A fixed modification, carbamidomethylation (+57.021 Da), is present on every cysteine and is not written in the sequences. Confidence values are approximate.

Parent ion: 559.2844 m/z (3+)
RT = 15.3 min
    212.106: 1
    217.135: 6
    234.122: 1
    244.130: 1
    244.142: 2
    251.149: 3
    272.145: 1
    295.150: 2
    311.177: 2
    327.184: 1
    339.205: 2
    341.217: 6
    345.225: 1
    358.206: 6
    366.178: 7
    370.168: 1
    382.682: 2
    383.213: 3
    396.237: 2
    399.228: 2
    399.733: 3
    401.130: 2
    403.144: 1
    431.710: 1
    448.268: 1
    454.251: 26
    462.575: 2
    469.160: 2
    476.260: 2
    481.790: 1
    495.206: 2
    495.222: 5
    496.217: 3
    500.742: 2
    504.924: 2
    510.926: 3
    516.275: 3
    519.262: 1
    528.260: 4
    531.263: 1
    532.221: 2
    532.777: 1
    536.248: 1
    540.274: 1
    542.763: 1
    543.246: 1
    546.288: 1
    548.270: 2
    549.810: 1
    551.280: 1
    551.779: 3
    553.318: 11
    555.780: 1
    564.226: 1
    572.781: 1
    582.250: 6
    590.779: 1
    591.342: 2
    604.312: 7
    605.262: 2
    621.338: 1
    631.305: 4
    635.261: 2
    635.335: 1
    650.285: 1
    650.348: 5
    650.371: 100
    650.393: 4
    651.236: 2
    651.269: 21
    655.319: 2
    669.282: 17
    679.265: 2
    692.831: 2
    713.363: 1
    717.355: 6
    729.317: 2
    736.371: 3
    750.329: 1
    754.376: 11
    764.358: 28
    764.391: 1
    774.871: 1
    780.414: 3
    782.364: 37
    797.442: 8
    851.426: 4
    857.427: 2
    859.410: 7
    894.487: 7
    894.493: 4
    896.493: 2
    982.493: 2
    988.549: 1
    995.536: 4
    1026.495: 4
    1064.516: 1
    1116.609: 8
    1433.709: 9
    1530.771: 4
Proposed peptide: LHDESSLPFPVAAHR
Match probability: 90%
Modifications: none | Molecular formula: C75H114N22O22 | Precursor error: -9.8 ppm | Protein match: phosphoglycolate phosphatase (Amuc_0179, B2ULX9) | Residues: 217-231 | Order not fixed by the main ion series: L1-H2, A13-R15
Peak identities:
650.371  y6
782.364  b7
764.358  b7-H2O
454.251  y4
651.269  b6-H2O
669.282  b6
754.376  a7
553.318  y5
797.442  y7
366.178  b3
582.250  b5
495.222  b4
1026.495  b9
894.493  y8
780.414  y7-NH3
383.213  y3
251.149  b2
295.150  y2-NH3
339.205  PVAA internal
476.260  PVAAH internal
382.682  b7-H2O++
399.228  y7++
713.363  y13++

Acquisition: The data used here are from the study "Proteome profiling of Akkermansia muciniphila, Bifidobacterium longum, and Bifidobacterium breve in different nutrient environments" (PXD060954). Source organism: Akkermansia muciniphila ATCC BAA-835. Experimental condition: strain: ATCC BAA-835; treatment: monoculture; medium: BHI base medium; material: cell pellet; time: 24 h. Digestion enzyme: trypsin. The instrument used was timsTOF Pro.